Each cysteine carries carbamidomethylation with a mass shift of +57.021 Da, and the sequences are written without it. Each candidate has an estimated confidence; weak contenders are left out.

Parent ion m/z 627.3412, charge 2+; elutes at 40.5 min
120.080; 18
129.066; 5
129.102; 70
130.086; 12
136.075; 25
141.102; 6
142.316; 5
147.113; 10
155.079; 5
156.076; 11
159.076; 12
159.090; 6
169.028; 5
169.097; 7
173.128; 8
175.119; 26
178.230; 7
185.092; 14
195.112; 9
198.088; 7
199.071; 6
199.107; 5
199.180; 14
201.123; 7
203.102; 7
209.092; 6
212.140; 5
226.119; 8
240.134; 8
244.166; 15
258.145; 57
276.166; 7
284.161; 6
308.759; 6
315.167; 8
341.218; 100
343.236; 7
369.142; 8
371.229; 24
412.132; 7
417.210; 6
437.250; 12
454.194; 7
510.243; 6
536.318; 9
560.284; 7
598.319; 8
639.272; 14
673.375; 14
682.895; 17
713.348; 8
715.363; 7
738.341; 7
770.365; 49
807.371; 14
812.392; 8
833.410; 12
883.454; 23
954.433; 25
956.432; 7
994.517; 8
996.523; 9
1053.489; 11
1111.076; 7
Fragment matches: 147.113 (y1); 244.166 (y2); 341.218 (y3); 713.348 (y7); 770.365 (y8); 883.454 (y9); 258.145 (b3); 371.229 (b4); 129.102 (y1-H2O); 130.086 (y1-NH3); 240.134 (b3-H2O); 343.236 (a4)
Top hit: SGIIIGAEGDPPK, 0.99
Molecular formula: C55H92N14O19; Calculated mass: 1252.6663 Da; Precursor mass error: +1.2 ppm; Share of listed intensity explained: 44%

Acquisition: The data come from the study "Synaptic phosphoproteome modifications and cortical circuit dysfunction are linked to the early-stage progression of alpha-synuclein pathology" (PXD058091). Sample from Mus musculus. Sample details: strain: C57; material: sensorimotor cortex homogenate; treatment: alpha-synuclein preformed fibrils; time: 3 months post-injection; extract: phosphopeptide enrichment (PolyMAC). Protease used: trypsin. Fragmentation: HCD; instrument: Orbitrap Fusion Lumos.